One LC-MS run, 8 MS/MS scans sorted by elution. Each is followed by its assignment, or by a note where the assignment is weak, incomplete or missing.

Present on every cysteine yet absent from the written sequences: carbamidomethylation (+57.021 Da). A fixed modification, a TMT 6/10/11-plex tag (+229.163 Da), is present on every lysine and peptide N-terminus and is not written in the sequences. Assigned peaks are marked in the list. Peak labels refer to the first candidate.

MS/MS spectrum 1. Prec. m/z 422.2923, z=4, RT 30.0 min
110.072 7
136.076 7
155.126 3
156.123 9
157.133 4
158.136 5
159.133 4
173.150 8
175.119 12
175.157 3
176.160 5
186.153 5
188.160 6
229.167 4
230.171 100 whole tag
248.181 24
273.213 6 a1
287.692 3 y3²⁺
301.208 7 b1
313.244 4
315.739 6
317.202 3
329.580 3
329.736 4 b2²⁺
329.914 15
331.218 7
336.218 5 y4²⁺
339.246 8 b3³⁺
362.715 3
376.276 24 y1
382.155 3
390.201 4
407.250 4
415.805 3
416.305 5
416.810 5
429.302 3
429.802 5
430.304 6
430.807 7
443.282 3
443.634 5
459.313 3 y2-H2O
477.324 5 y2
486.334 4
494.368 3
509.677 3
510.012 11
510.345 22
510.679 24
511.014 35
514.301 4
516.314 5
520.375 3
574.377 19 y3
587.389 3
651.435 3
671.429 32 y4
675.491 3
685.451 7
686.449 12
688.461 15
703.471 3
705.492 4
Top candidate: AKKPPTK
Confidence: secure
Mods: only the fixed ones; Mass error: +1.5 ppm; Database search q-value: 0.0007; Residues the ladder does not order: none

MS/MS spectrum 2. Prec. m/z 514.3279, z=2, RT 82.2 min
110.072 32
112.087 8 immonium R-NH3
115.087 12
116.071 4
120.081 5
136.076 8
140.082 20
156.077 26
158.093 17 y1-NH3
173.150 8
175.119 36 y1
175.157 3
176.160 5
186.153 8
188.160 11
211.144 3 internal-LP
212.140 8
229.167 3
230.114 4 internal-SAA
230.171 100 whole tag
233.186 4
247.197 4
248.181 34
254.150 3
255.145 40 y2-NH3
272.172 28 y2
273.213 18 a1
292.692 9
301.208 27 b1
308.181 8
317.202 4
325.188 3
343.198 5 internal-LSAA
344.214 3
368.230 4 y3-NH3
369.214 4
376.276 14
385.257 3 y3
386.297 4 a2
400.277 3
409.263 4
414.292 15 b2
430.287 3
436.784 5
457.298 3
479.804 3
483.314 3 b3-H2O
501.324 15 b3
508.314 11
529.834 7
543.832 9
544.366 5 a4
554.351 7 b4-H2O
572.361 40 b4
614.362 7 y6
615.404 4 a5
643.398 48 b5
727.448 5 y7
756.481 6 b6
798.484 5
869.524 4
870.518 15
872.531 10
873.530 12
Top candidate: ALSAALPR
Confidence: secure
Mods: only the fixed ones; Mass error: +2.3 ppm; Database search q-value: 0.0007; Residues the ladder does not order: none

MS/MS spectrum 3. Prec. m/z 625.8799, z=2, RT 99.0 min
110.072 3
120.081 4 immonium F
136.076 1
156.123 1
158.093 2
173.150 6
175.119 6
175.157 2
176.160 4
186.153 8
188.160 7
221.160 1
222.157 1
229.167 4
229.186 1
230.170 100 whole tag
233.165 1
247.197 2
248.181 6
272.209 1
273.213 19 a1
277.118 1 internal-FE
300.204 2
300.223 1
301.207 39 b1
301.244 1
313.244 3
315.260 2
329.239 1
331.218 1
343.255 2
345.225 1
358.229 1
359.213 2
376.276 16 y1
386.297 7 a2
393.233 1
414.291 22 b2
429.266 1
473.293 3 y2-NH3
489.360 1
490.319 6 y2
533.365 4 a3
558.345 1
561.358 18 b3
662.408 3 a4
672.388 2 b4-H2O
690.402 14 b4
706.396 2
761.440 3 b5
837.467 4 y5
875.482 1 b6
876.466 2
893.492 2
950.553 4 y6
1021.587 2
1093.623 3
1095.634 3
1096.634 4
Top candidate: ALFEANK
Confidence: probable
Mods: only the fixed ones; Mass error: +1.3 ppm; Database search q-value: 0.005; Residues the ladder does not order: none

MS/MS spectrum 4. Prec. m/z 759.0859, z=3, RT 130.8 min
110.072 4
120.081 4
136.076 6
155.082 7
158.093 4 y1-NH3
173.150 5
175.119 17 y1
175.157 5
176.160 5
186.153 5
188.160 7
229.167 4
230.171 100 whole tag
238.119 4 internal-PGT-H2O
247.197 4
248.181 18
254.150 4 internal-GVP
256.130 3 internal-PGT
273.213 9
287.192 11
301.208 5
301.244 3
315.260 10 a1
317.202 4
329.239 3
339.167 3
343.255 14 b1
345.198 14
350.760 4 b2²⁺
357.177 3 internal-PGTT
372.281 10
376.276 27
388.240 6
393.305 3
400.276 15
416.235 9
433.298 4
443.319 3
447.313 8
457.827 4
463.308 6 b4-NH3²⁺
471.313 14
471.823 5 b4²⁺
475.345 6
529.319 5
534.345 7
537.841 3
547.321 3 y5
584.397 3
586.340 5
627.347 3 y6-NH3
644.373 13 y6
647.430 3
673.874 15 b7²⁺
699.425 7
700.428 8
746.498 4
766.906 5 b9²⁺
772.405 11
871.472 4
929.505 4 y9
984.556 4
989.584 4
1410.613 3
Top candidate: IKLECEDEGVPGTTLR
Confidence: secure
Mods: only the fixed ones; Mass error: +2.8 ppm; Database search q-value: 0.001; Residues the ladder does not order: L3-E4, C5-D7, E8-G9, G12-L15

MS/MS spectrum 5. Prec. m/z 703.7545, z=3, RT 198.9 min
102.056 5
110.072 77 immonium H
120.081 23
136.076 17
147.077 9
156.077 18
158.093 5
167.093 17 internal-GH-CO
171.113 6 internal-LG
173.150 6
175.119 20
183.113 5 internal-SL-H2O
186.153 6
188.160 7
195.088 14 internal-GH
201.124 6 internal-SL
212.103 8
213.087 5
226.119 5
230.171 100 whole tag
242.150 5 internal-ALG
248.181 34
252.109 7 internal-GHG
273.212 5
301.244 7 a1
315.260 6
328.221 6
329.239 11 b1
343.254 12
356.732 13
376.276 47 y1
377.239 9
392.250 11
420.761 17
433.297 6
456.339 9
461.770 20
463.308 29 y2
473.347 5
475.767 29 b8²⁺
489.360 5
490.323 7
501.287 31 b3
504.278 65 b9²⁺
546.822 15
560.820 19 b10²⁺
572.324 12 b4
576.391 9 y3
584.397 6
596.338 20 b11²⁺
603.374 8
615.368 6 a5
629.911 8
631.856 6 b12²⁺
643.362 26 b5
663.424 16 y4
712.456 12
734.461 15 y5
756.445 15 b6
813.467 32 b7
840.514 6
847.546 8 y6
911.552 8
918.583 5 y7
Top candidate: VGDAALGHGLAALASLSK
Confidence: favoured
Runners-up: VGDAALGHGIAALASLSK [outside chance]
The I/L forms fit the peaks equally well.

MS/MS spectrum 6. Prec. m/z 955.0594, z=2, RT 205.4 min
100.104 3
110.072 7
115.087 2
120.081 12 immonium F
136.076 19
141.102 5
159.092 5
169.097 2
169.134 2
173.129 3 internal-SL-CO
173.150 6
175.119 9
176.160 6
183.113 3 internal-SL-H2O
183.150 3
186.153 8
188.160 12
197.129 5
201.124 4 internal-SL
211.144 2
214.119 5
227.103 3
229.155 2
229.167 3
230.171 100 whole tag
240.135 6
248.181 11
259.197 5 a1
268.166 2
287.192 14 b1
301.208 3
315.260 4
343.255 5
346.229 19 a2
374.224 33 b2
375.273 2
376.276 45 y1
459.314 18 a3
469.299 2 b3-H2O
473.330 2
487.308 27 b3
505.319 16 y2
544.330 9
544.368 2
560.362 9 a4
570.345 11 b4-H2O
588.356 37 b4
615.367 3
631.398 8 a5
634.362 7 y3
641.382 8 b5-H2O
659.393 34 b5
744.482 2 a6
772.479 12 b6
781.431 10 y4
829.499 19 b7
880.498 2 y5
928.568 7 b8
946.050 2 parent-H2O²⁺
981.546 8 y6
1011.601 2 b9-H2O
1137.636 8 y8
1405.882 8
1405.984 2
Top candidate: GSLTALGVTVFEEK
Confidence: secure
Mods: only the fixed ones; Mass error: +3.6 ppm; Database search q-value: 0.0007; Residues the ladder does not order: none

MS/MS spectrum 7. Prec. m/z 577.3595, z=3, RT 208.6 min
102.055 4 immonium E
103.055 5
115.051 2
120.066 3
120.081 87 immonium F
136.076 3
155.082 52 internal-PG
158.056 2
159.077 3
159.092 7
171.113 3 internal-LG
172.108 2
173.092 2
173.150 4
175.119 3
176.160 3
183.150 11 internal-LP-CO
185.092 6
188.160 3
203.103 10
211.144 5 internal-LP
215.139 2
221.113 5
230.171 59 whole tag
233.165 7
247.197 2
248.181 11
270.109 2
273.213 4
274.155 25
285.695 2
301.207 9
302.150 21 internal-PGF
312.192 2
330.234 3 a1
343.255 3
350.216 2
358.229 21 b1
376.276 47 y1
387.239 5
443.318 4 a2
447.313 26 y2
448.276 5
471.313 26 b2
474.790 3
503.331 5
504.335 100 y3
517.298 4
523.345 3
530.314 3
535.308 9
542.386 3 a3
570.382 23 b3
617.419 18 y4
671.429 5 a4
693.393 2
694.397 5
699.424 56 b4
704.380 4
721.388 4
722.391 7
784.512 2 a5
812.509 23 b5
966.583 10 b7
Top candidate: QLVELPGFLGAK
Confidence: secure
Mods: only the fixed ones; Mass error: +1.3 ppm; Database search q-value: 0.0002; Residues the ladder does not order: P6-G7

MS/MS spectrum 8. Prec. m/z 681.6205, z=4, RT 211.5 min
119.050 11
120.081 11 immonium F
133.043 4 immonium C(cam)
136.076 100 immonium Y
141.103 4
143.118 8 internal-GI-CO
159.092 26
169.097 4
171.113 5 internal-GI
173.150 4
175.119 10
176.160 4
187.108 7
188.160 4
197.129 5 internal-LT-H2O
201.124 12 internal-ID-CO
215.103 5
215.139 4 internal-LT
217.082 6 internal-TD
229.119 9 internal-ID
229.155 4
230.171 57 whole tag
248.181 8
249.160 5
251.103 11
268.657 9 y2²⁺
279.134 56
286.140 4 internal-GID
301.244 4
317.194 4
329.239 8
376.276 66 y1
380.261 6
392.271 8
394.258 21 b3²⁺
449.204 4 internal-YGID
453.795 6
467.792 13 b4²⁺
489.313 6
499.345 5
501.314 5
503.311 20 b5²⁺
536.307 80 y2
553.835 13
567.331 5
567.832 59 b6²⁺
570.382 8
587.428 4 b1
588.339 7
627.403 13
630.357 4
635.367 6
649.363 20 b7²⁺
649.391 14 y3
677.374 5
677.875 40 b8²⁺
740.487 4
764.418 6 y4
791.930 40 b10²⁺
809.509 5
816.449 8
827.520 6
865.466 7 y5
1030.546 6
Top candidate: KAEFAEYGIDYLTDLCK
Confidence: secure
Mods: only the fixed ones; Mass error: +1.2 ppm; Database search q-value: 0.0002; Residues the ladder does not order: A2-E3, I9-D10, Y11-L12

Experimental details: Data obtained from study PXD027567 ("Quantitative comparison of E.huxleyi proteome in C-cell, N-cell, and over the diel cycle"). Sample organism: Emiliania huxleyi. The protease here was trypsin. Instrument: Q Exactive HF (fragmentation by HCD).